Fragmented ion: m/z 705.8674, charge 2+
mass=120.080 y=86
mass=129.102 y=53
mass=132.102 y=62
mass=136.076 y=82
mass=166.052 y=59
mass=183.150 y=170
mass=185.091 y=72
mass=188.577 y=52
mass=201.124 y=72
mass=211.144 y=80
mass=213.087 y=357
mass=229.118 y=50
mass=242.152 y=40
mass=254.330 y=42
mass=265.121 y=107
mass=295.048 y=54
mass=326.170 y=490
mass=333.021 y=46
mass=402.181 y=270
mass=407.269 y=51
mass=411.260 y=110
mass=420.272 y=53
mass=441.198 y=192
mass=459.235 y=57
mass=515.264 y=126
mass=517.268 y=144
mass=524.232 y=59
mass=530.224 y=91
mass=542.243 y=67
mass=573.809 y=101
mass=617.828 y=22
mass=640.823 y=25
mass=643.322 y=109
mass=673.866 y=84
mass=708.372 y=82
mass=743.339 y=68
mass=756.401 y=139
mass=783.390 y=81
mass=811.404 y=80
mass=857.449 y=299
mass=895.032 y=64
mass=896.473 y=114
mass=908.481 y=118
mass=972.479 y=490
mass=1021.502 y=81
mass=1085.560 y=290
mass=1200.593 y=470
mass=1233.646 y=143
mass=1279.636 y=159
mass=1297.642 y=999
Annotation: y1 = 166.052, a2 = 183.150, internal PD-CO = 185.091, y2-CH4SO = 201.124, b2 = 211.144, internal PD = 213.087, internal DI = 229.118, y2 = 265.121, b3 = 326.170, y3 = 402.181, internal PDID = 441.198, y4 = 515.264, internal PDIDT = 542.243, b10++ = 573.809, y5 = 643.322, precursor-CH4SO++ = 673.866, y6 = 756.401, y7 = 857.449, b8 = 896.473, y8-CH4SO = 908.481, y8 = 972.479, y9 = 1085.560, y10 = 1200.593, y11-CH4SO = 1233.646, y11-H2O = 1279.636, y11 = 1297.642
Rank 1: LPDIDTLQIHVM(+15.99) 99%
Modifications: oxidation on M12
Monoisotopic mass: 1409.7225 Da
Precursor mass error: -1.6 ppm
Share of listed intensity explained: 78%
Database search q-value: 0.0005
Taxon: Homo sapiens
Residues the ladder does not order: none

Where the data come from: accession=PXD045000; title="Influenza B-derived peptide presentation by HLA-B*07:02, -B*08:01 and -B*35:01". Sample species: Homo sapiens. Experimental condition: strain: C1R.B*07:02; material: B-lymphoblastoid cells; genotype: transfected with HLA-B*07:02; treatment: uninfected; extract: HLA class I peptides immunopurified with W6/32 antibody; fraction: pool 2. The spectra come from peptides that were not subjected to protease digestion. Instrument of acquisition: Q Exactive.